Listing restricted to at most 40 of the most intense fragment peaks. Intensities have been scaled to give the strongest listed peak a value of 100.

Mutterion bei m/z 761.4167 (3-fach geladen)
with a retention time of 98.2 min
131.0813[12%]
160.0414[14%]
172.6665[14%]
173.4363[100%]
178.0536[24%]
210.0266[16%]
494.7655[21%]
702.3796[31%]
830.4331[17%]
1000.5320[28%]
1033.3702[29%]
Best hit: LKEAVSGQDVALAGLQGQLEQK, 60%
Measured neutral mass: 2281.228 Da
Interpreted peaks:
y6 702.3796
y7 +Q 830.4331
y9 +GL 1000.5320

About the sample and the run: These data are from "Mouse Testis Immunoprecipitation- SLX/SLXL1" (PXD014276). The biological source of the sample is Mus musculus. Immunoprecipitation of SLX/SLXL1 from mouse testis lysate followed by mass spectrometry. Testes from wild type, Slx knockout, Slxl1 knockout and double knockout males were compared to identify interacting proteins. The digesting enzyme was trypsin. Precursors were fragmented using HCD.